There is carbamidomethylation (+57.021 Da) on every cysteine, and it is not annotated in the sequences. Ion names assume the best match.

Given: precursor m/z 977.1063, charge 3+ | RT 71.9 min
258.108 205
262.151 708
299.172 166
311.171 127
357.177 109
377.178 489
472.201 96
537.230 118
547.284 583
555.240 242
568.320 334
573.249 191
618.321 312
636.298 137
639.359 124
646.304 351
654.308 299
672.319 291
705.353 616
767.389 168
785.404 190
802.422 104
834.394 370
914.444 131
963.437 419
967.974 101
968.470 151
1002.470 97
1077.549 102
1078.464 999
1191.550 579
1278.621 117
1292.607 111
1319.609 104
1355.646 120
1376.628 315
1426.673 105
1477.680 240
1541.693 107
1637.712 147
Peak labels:
m/z 262.151: y2
m/z 377.178: y3
m/z 547.284: y5
m/z 618.321: y6
m/z 705.353: y7
m/z 834.394: y8
m/z 963.437: y9
m/z 1078.464: y10
m/z 1191.550: y11
m/z 1319.609: y12
m/z 1376.628: y13
m/z 1477.680: y14
m/z 1637.712: y15
m/z 258.108: b3
m/z 357.177: b4
m/z 472.201: b5
m/z 573.249: b6
m/z 672.319: b7
m/z 785.404: b8
m/z 914.444: b9
m/z 1292.607: b12
m/z 555.240: b6-H2O
m/z 654.308: b7-H2O
m/z 767.389: b8-H2O
m/z 299.172: int GQL
Proposed peptide: EGAVDTVIETNYCTGQLDEESAGIDSR (99%)
PTMs: only the fixed ones
Error: +1.4 ppm
Bond coverage: 20 of 26
Organism: Ectocarpus siliculosus
Residues whose order the peaks leave open: E1-A3, T10-Y12, G23-I24, S26-R27

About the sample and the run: Species sampled: Ectocarpus siliculosus. Conditions of this sample: strain: Ec32; material: histones from isolated nuclei; extract: acid-extracted histones, SDS-PAGE gel band, protease digest. Digestion of the proteins employed trypsin. Measured on Q Exactive HF-X (HCD).